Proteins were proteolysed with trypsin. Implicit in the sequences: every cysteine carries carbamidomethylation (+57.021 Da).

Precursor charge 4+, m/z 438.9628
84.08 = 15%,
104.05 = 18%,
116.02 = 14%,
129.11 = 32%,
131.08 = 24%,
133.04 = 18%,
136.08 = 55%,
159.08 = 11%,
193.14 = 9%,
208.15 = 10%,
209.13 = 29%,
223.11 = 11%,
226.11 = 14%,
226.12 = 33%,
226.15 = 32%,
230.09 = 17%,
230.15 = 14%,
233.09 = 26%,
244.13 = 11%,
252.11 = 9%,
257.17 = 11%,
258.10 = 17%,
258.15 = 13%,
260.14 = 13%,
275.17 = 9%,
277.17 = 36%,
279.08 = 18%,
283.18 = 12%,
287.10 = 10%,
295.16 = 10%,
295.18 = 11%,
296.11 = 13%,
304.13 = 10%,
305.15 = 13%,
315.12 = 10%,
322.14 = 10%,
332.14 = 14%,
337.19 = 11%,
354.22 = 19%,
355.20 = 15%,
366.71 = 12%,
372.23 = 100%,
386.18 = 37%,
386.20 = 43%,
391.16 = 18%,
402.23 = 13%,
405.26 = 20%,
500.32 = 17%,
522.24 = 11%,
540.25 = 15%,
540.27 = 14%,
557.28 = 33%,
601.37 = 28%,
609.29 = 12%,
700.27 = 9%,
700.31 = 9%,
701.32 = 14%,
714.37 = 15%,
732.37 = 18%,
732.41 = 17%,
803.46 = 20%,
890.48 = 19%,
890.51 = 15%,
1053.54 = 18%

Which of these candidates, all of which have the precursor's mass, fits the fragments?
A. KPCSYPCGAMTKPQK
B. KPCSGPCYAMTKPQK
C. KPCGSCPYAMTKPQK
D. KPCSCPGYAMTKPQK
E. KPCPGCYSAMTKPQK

It is E, KPCPGCYSAMTKPQK. Compare the matched b and y ions: 10 for A, 10 for B, 11 for C, 10 for D and 14 for E.

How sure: 99%
Labelled peaks: [(84.08, "imm. K-NH3"), (104.05, "imm. M"), (129.11, "y1-H2O"), (131.08, "int. SA-CO"), (133.04, "imm. C(cam)"), (136.08, "imm. Y"), (159.08, "int. SA"), (208.15, "b2-H2O"), (209.13, "b2-NH3"), (226.15, "b2"), (230.09, "int. PC-CO"), (230.15, "int. TK"), (257.17, "y2-H2O"), (258.10, "int. PC"), (258.15, "y2-NH3"), (275.17, "y2"), (304.13, "int. AMT"), (322.14, "int. YSA"), (354.22, "y3-H2O"), (355.20, "y3-NH3"), (366.71, "y6++"), (372.23, "y3"), (386.18, "b3"), (391.16, "int. SAMT"), (402.23, "y7++"), (500.32, "y4"), (522.24, "b5-H2O"), (540.25, "b5"), (601.37, "y5"), (700.27, "b6"), (714.37, "y6-H2O"), (732.41, "y6"), (803.46, "y7"), (890.48, "y8"), (1053.54, "y9")]